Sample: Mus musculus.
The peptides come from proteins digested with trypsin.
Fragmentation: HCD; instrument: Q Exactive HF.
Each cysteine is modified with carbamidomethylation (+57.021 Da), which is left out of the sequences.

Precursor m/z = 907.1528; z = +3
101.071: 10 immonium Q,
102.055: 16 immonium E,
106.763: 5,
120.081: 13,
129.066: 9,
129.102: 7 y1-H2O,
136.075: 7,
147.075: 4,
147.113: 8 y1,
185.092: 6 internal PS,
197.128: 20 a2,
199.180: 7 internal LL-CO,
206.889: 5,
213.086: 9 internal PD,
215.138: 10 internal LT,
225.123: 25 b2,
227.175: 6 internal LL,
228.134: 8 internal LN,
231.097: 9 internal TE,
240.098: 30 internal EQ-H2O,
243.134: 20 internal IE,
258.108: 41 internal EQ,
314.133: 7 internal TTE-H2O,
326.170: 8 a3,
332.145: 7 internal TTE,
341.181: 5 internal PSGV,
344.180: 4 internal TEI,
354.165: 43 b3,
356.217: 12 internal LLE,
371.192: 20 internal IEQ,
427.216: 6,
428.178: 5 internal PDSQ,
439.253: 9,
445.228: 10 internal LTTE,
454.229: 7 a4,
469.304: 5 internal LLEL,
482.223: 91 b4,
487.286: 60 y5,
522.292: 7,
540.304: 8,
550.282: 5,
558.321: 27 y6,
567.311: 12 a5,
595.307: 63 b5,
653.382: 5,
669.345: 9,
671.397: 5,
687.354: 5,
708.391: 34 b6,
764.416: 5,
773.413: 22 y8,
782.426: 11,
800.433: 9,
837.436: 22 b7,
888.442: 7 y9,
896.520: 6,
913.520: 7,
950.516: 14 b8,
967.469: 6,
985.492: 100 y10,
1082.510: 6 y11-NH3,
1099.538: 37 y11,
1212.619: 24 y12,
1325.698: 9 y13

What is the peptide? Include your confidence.
[Gln->pyro-Glu]-QIEQLLELLTTEILNPDSQAPSGVK (confidence 99%)

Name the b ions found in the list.
b2, b3, b4, b5, b6, b7 and b8.

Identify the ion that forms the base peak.
The ion observed at m/z 985.492 is y10. It represents the last 10 residues (PDSQAPSGVK), charge 1+.